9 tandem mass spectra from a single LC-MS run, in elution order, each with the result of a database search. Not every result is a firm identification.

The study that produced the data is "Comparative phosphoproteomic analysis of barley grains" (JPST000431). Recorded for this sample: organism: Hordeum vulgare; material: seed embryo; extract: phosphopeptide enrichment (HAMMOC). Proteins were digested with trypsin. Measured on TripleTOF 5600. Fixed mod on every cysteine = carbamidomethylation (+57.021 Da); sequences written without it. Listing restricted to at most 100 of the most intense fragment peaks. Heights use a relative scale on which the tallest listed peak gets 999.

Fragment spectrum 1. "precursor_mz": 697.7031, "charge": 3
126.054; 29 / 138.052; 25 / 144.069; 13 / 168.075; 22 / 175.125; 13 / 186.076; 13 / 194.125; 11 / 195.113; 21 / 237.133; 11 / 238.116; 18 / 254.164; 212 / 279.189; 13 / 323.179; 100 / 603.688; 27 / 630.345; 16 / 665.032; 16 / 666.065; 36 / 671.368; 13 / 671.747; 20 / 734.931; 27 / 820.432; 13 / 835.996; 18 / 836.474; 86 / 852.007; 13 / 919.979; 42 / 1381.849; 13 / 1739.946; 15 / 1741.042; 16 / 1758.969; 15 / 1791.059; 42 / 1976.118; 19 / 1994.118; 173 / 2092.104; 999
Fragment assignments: none made
Best match: no confident match

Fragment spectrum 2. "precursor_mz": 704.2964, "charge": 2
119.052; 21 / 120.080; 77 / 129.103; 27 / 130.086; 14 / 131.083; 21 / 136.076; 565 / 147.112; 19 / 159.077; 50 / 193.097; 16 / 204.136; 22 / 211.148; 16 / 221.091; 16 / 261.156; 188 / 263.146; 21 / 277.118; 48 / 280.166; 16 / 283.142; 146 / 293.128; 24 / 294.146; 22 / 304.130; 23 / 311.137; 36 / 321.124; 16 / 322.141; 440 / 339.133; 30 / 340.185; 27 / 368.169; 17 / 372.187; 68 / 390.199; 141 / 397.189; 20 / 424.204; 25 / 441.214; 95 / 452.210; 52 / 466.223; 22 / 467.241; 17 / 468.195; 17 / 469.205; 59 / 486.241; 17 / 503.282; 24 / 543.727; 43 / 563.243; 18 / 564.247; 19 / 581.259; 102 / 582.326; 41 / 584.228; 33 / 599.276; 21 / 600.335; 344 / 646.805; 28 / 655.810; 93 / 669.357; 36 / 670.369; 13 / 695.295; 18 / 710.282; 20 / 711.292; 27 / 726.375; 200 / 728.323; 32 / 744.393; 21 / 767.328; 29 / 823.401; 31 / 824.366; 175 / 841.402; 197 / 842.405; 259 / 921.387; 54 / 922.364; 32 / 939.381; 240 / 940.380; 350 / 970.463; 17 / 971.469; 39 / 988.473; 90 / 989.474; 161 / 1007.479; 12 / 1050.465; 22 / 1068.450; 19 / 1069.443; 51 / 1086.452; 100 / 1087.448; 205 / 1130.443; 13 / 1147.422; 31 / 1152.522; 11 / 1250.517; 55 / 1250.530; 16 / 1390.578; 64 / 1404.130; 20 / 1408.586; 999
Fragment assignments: none made
Best match: no reliable match

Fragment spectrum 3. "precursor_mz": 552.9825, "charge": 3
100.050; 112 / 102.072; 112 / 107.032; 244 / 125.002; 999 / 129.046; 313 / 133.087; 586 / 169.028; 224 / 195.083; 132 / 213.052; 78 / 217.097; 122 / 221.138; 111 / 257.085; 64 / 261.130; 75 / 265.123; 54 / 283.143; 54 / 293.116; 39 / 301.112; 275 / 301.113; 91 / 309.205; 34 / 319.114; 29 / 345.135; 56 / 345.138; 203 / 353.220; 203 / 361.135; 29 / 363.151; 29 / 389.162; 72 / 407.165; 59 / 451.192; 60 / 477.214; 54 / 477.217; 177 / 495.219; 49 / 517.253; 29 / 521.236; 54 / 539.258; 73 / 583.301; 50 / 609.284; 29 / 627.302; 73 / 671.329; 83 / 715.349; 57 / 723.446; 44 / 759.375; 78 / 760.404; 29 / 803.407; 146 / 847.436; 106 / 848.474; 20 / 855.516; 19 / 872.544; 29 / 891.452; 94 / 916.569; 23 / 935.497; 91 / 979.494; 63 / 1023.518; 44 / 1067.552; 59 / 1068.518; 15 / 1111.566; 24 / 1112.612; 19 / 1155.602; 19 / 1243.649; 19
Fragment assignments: none made
Best match: none found

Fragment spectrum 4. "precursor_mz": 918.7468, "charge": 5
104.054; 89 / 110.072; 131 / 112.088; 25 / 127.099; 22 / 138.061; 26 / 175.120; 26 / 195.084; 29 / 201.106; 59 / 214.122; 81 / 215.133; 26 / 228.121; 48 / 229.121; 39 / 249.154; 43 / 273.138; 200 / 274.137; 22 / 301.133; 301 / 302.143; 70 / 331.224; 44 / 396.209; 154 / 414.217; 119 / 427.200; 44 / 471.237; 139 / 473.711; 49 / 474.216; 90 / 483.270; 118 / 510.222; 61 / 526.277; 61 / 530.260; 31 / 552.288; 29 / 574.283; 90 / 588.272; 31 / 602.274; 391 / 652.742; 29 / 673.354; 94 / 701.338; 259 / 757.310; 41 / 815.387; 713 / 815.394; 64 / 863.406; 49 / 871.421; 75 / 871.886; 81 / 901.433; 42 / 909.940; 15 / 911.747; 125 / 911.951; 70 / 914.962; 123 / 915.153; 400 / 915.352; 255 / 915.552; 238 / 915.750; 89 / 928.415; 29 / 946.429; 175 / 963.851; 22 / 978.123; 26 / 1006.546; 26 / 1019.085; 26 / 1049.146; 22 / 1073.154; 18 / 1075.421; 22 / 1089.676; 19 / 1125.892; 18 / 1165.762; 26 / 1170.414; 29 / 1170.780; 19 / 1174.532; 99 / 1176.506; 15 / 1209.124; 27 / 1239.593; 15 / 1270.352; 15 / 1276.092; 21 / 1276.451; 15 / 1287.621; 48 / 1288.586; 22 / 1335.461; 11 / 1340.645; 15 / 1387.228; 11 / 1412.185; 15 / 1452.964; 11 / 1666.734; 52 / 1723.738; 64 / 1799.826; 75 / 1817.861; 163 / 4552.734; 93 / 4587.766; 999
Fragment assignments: none made
Best match: unidentified

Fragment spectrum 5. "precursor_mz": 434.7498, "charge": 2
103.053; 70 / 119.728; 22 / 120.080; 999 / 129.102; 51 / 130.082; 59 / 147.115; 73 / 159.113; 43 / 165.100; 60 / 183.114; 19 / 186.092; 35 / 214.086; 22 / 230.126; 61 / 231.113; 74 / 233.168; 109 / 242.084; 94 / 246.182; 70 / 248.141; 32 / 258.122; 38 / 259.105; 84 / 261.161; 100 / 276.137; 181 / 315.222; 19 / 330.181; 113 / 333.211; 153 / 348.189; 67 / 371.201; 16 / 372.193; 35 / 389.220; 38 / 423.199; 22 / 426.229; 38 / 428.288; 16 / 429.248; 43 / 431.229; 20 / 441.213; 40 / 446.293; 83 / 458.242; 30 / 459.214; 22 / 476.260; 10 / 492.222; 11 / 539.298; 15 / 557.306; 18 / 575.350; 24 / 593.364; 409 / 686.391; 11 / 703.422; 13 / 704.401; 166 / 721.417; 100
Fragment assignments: 147.115: y1 +K, 246.182: y2 +V, 333.211: y3 +S, 446.293: y4 +L, 593.364: y5 +F, 721.417: y6 +Q, 276.137: b2 +FQ, 423.199: b3 +F, 129.102: y1-H2O, 428.288: y4-H2O, 575.350: y5-H2O, 703.422: y6-H2O, 704.401: y6-NH3, 258.122: b2-H2O, 259.105: b2-NH3, 248.141: a2, 426.229: precursor-NH3²⁺, 330.181: FLS-H2O internal, 348.189: FLS internal, 389.220: QFL internal, 120.080: immonium F
Best match: FQFLSVK (high, 90%)

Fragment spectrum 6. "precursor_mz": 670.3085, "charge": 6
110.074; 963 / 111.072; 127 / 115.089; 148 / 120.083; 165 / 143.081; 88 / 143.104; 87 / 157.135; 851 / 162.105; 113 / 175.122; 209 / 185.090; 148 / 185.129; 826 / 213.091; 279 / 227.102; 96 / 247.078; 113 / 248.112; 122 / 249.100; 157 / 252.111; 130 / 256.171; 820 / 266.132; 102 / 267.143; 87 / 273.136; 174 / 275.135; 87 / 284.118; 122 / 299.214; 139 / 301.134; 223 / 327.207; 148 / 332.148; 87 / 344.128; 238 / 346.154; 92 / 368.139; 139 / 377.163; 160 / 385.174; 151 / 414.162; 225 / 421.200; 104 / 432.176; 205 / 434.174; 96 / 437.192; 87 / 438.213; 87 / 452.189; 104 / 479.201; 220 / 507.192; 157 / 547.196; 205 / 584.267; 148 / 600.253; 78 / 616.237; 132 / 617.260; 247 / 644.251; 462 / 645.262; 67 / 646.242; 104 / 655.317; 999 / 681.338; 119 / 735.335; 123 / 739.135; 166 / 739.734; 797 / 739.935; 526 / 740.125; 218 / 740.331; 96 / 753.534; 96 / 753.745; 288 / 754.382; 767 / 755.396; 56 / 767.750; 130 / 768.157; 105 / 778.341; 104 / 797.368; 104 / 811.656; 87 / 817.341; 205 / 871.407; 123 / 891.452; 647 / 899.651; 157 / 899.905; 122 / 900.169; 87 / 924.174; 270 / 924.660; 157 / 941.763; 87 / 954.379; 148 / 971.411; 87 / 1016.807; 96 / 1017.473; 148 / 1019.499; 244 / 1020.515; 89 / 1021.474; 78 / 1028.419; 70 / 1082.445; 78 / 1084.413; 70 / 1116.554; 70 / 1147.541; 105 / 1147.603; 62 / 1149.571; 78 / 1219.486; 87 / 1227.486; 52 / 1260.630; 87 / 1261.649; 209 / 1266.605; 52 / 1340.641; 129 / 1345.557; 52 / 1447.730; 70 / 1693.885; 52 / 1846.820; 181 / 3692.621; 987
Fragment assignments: 175.122: y1 +R, 655.317: y5, 754.382: y6 +V, 891.452: y7 +H, 1019.499: y8 +Q, 1260.630: y10 +LQ, 185.129: b2 +AL, 327.207: b4 +AA, 157.135: a2, 344.128: PDM internal, 385.174: PEGT internal, 507.192: PDMY internal, 547.196: DMYH internal, 644.251: PDMYH internal, 110.074: immonium H, 120.083: immonium F
Best match: ALAAPDMYHPEGTTTDDHQHHNMSVLQQHVAFFDR (low, 60%)

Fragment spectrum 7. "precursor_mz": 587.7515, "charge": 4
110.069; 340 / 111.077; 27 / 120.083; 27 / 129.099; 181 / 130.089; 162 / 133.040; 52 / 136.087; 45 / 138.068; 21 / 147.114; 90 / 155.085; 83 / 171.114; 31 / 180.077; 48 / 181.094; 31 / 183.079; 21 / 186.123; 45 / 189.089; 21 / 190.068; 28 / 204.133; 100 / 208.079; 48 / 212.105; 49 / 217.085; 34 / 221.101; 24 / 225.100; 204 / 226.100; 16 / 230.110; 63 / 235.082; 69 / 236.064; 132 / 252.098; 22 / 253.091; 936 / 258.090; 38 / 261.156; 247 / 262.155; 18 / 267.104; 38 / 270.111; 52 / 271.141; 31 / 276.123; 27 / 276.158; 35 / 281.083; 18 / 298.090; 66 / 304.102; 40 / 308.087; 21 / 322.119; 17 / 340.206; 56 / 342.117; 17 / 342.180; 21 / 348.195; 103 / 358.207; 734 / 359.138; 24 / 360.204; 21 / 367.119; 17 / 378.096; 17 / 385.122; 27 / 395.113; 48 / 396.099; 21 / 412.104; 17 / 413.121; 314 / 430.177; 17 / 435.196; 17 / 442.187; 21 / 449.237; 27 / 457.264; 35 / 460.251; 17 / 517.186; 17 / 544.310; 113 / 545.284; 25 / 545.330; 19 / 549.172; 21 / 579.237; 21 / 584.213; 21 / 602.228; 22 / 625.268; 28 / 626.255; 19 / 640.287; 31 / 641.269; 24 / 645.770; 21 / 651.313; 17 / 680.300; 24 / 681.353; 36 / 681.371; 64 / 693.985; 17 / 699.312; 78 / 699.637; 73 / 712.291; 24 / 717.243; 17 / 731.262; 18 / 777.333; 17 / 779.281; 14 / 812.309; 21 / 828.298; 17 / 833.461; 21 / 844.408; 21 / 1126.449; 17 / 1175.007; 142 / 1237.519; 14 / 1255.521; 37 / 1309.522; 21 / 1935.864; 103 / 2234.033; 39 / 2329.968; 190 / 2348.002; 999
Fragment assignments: none made
Best match: no peptide assigned

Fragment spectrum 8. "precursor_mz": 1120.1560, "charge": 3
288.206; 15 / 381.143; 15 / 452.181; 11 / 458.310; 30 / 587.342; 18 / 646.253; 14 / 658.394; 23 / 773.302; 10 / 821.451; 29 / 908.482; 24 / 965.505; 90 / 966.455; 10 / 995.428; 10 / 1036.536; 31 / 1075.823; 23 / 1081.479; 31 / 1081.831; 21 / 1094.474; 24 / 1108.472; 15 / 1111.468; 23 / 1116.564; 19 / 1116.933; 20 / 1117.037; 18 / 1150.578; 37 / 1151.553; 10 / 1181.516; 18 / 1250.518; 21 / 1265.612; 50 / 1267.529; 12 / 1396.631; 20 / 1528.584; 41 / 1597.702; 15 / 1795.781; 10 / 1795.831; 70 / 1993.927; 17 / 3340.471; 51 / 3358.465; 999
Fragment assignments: 288.206: y2 +LR, 458.310: y4 +AV, 587.342: y5 +E, 658.394: y6 +A, 821.451: y7 +Y, 908.482: y8 +S, 965.505: y9 +G, 1036.536: y10 +A, 1150.578: y11 +N, 1265.612: y12 +D, 1396.631: y13 +M, 1597.702: y15 +SN, 1795.831: y17 +PT, 1993.927: y19 +PT, 1094.474: b11-NH3, 1181.516: b12-NH3, 773.302: b15-H2O²⁺, 3358.465: precursor, 646.253: PTSNMD internal
Best match: QGTEADTATHVSS(ph)PTPTSNMDNAGSYAEAVLR (moderate, 75%); else QGTEADTATHVSSPT(ph)PTSNMDNAGSYAEAVLR (very low, 5%); else QGTEADTATHVS(ph)SPTPTSNMDNAGSYAEAVLR (very low, 5%)
Too few site-determining ions to place the modification firmly.

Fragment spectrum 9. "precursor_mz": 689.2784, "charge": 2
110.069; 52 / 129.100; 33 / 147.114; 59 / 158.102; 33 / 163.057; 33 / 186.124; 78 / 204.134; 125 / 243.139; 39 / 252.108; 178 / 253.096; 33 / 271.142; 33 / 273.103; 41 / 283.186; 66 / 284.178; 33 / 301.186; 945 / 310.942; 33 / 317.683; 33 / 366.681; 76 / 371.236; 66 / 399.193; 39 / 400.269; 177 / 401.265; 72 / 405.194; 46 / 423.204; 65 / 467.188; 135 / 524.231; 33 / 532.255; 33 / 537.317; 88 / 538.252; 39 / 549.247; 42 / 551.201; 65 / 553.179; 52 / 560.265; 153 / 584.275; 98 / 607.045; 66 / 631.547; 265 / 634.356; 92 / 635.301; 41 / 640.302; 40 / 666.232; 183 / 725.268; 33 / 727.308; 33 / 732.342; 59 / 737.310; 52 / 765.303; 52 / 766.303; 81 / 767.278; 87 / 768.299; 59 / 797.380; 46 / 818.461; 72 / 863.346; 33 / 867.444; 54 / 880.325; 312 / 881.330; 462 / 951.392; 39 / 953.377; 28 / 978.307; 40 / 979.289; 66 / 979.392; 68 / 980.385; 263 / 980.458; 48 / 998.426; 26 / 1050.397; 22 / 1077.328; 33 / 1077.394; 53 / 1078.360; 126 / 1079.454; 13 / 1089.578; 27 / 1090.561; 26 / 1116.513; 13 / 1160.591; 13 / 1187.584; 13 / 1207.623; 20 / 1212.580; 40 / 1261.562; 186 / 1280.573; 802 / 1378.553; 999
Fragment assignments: none made
Best match: no reliable match